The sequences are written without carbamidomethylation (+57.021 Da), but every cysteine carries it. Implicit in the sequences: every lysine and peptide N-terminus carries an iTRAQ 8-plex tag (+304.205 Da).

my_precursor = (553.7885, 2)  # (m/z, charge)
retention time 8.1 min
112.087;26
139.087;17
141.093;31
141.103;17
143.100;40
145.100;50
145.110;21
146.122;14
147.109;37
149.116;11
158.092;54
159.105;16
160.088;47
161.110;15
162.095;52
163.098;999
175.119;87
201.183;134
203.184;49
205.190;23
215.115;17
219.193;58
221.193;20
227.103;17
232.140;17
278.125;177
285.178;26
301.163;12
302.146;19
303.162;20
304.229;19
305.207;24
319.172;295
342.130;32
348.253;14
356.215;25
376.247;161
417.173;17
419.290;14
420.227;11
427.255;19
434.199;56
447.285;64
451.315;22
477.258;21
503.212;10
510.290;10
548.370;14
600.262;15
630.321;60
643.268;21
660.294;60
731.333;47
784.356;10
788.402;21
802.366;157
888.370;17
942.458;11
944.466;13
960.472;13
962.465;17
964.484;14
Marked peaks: y1 +R 175.119 | y2 +G 232.140 | y3 +S 319.172 | y4 +D 434.199 | y6 +PE 660.294 | y7 +A 731.333 | b1 +A 376.247 | b2 +A 447.285 | b5 +PED 788.402 | y1-NH3 158.092 | y2-NH3 215.115 | y3-H2O 301.163 | y3-NH3 302.146 | y4-NH3 417.173 | y6-NH3 643.268 | a1 348.253 | a2 419.290 | int. PED 342.130 | imm(R-NH3) 112.087
Rank 1: AAPEDSGR
Confidence: 99%
Formula: C38[13C]7H75N14[15N]O17
Calculated monoisotopic mass: 1105.5671 Da
Intensity explained: 30%
Protein: Basement membrane-specific heparan sulfate proteoglycan core protein (HSPG2, P98160)
Observed mass: 1105.562 Da

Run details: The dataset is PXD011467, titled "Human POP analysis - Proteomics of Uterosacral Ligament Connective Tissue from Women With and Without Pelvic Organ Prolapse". The biological source of the sample is Homo sapiens. The sample: material: uterosacral ligament connective tissue. Digestion: trypsin. Measurements were performed with Q Exactive as the instrument.